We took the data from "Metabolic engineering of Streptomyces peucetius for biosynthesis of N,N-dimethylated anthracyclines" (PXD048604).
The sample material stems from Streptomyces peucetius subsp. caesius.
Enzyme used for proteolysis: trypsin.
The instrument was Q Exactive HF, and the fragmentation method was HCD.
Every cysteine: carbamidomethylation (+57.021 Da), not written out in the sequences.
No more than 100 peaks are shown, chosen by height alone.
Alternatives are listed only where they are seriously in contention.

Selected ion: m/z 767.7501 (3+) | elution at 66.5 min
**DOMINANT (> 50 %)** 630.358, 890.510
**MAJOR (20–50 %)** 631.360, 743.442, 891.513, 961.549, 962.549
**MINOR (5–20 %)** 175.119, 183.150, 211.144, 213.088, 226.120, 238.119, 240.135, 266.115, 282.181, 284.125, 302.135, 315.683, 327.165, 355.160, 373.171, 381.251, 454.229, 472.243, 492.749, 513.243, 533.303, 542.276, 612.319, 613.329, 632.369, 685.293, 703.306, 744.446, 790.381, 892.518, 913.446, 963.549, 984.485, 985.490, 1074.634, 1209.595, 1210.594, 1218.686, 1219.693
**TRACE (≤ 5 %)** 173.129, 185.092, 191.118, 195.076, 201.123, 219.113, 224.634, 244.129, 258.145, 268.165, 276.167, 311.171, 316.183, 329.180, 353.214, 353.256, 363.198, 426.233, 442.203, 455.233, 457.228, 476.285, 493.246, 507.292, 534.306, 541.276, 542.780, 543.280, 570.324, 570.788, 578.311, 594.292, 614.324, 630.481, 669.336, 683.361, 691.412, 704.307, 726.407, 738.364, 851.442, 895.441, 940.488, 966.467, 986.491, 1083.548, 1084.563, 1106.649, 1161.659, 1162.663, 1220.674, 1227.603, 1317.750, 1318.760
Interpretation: ETAAVCAPLAVGSLAFLPGLSTR (0.99)
Calculated monoisotopic mass: 2300.2199 Da
Share of listed intensity explained: 83%
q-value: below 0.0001
Identified fragments:
mz,ion
630.358,y6+
890.510,y8+
961.549,y9+
631.360,y6+ 13C
891.513,y8+ 13C
743.442,y7+
962.549,y9+ 13C
355.160,b4-H2O+
1218.686,y12+
284.125,b3-H2O+
984.485,b10+
1219.693,y12+ 13C
454.229,b5-H2O+
613.329,y6-NH3+
373.171,b4+
282.181,internal-APL
703.306,b7+
533.303,y5+
226.120,internal-TAA-H2O
744.446,y7+ 13C
315.683,y6++
1074.634,y10+
472.243,b5+
963.549,y9+ 13C2
302.135,b3+
1209.595,b13-H2O+
892.518,y8+ 13C2
183.150,internal-PL-CO
985.490,b10+ 13C
632.369,y6+ 13C2
175.119,y1+
213.088,b2-H2O+
381.251,internal-PLAV
211.144,internal-PL
685.293,b7-H2O+
913.446,b9+
1210.594,b13-H2O+ 13C
240.135,internal-GSL-H2O
268.165,internal-LPG
363.198,y3+
704.307,b7+ 13C
1161.659,y11+
966.467,b10-H2O+
1317.750,y13+
201.123,internal-SL
1083.548,b11+
329.180,internal-GSLA
316.183,y6++ 13C
276.167,y2+
244.129,internal-TAA
1162.663,y11+ 13C
895.441,b9-H2O+
986.491,b10+ 13C2
455.233,b5-H2O+ 13C
1318.760,y13+ 13C
534.306,y5+ 13C
219.113,internal-AF
173.129,internal-SL-CO
1227.603,b13+
726.407,y7-NH3+
476.285,y4+
191.118,internal-AF-CO
258.145,internal-GSL